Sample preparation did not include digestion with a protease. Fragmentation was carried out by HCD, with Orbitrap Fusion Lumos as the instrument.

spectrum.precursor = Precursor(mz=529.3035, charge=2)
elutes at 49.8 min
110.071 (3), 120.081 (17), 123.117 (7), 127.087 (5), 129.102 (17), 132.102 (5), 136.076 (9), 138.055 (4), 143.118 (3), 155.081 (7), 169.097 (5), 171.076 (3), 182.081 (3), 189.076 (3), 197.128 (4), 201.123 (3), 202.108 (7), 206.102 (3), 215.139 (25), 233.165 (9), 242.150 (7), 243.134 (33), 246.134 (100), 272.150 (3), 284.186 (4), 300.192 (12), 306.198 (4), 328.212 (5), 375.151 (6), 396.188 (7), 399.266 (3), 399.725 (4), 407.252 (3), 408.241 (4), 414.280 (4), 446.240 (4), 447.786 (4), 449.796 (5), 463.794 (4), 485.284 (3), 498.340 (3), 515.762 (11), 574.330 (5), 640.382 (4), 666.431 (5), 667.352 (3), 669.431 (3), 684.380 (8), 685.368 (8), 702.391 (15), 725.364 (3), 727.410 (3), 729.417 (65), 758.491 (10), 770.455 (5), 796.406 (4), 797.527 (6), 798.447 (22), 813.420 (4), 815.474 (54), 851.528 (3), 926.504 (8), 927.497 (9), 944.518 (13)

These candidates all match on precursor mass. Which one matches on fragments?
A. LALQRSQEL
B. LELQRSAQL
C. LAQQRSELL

B.

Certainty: firm
Labelled peaks:
m/z 132.102: y1
m/z 215.139: a2
m/z 242.150: y2-H2O
m/z 243.134: b2
m/z 399.725: b7 2+
m/z 408.241: y7 2+
m/z 485.284: internal LQRS
m/z 574.330: y5
m/z 640.382: b5
m/z 684.380: y6-H2O
m/z 685.368: y6-NH3
m/z 702.391: y6
m/z 727.410: b6
m/z 770.455: a7
m/z 798.447: b7
m/z 815.474: y7
m/z 926.504: b8
m/z 927.497: y8-NH3
m/z 944.518: y8